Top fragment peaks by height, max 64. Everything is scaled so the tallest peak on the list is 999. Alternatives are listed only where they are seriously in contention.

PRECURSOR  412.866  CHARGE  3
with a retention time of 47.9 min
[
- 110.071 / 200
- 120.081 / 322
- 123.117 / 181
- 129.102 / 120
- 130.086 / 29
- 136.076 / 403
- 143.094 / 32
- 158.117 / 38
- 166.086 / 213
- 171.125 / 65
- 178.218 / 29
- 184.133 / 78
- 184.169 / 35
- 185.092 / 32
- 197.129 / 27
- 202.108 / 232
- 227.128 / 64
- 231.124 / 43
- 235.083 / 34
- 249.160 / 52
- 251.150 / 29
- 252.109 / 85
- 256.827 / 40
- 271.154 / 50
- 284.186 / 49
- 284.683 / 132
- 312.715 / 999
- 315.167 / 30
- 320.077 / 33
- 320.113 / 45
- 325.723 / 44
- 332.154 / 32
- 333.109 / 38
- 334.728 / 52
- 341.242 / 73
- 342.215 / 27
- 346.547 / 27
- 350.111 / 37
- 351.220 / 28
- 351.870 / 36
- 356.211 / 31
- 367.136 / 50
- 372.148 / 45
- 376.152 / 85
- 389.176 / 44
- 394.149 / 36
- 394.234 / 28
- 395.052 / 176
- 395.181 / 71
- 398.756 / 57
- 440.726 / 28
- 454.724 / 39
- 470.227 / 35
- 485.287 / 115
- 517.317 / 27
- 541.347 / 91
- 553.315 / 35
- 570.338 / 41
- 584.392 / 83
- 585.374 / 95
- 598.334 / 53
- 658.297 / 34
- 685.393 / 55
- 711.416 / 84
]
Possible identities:
  NHDYKHLYF (prob. 0.95)
Formula: C59H77N15O15
Calculated monoisotopic mass: 1235.5724 Da
Bonds covered: 5 of 8
Source protein: Target of rapamycin complex 2 subunit MAPKAP1 (MAPKAP1, Q9BPZ7)
Residues: 460-468
Organism: Homo sapiens
Precursor neutral mass: 1235.576 Da
Residues whose order the peaks leave open: N1-H2, Y4-K5, H6-L7
Annotated peaks: immonium H at 110.071; immonium F at 120.081; immonium Y at 136.076; y1 at 166.086; b2-NH3 at 235.083; b2 at 252.109; b3-NH3 at 350.111; b3 at 367.136; b6-H2O++ at 389.176; b7++ at 454.724; b5 at 658.297

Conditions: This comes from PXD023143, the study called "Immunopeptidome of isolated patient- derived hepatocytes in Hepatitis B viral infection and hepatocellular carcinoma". The biological material was derived from Homo sapiens. Conditions of this sample: extract: HLA-I bound peptides (immunoprecipitation). Enzyme: none (no digestion step). Measured on Orbitrap Fusion Lumos (HCD).